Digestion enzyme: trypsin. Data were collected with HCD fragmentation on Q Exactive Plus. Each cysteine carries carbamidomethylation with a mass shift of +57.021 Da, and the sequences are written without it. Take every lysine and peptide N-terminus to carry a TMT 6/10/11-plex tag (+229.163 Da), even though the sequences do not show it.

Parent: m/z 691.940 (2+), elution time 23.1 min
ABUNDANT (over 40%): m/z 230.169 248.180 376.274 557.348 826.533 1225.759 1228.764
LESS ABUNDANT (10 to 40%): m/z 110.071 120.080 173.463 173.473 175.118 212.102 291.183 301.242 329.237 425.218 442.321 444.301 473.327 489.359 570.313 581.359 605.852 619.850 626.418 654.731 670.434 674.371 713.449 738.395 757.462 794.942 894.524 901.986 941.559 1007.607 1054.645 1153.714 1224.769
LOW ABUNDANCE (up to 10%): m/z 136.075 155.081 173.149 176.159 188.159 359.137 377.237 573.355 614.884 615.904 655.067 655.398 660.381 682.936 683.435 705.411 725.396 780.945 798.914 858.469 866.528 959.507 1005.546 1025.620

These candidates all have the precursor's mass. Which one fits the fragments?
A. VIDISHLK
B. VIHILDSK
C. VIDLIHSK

Candidate A.

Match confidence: very high, 99%
Fragment matches:
* 376.274 = y1
* 489.359 = y2
* 626.418 = y3
* 713.449 = y4
* 826.533 = y5
* 941.559 = y6
* 1054.645 = y7
* 329.237 = b1
* 442.321 = b2
* 557.348 = b3
* 670.434 = b4
* 757.462 = b5
* 894.524 = b6
* 1007.607 = b7
* 301.242 = a1
* 866.528 = a6
* 682.936 = precursor-H2O²⁺
* 110.071 = Imm-H
* 230.169 = intact tag
* 683.435 = precursor-H2O²⁺ 13C